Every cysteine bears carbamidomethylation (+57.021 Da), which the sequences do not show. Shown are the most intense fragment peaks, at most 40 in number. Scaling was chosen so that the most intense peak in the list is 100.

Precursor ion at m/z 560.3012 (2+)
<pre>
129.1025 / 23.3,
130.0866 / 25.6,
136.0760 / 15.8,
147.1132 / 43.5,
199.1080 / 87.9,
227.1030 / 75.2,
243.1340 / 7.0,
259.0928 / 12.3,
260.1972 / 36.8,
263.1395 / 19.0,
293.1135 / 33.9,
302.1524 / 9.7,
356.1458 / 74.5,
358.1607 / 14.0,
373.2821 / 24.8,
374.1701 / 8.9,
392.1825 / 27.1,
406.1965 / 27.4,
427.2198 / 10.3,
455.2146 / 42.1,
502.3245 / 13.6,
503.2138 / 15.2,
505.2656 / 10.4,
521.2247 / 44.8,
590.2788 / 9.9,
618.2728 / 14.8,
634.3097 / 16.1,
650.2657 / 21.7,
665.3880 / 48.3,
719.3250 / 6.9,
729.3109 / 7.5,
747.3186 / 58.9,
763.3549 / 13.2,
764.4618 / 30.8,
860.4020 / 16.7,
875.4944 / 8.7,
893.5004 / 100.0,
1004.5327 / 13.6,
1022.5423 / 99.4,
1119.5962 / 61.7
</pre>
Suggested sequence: PEEVYEIIK [very high, 99%]
Modifications: none
Elemental formula: C52H82N10O17
Mass error: +1.7 ppm
Organism: Trichoplusia ni
Neutral mass: 1118.588 Da
Residues whose order the peaks leave open: none
Peak identities:
<pre>
129.1025 / 23.3 <y1-H2O>,
130.0866 / 25.6 <y1-NH3>,
136.0760 / 15.8 <imm(Y)>,
147.1132 / 43.5 <y1>,
199.1080 / 87.9 <a2>,
227.1030 / 75.2 <b2>,
243.1340 / 7.0 <internal EI>,
259.0928 / 12.3 <internal EE>,
260.1972 / 36.8 <y2>,
263.1395 / 19.0 <internal VY>,
293.1135 / 33.9 <internal YE>,
302.1524 / 9.7 <?>,
356.1458 / 74.5 <b3>,
358.1607 / 14.0 <internal EEV>,
373.2821 / 24.8 <y3>,
374.1701 / 8.9 <internal EVY-H2O>,
392.1825 / 27.1 <internal EVY>,
406.1965 / 27.4 <internal YEI>,
427.2198 / 10.3 <a4>,
455.2146 / 42.1 <b4>,
502.3245 / 13.6 <y4>,
503.2138 / 15.2 <?>,
505.2656 / 10.4 <internal VYEI>,
521.2247 / 44.8 <internal EEVY>,
590.2788 / 9.9 <a5>,
618.2728 / 14.8 <b5>,
634.3097 / 16.1 <?>,
650.2657 / 21.7 <?>,
665.3880 / 48.3 <y5>,
719.3250 / 6.9 <a6>,
729.3109 / 7.5 <b6-H2O>,
747.3186 / 58.9 <b6>,
763.3549 / 13.2 <?>,
764.4618 / 30.8 <y6>,
860.4020 / 16.7 <b7>,
875.4944 / 8.7 <y7-H2O>,
893.5004 / 100.0 <y7>,
1004.5327 / 13.6 <y8-H2O>,
1022.5423 / 99.4 <y8>,
1119.5962 / 61.7 <prec>
</pre>

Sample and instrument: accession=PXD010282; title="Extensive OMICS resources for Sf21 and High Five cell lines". Species listed for the study: Spodoptera frugiperda and Trichoplusia ni. Sample conditions: strain: High Five; material: cells; extract: tryptic peptides, high pH reversed-phase prefractionated; method: MaxQuant Andromeda peak list, HCD FTMS. The peptides come from proteins digested with trypsin. Fragments with a clear isotope pattern were recalculated as singly charged ions.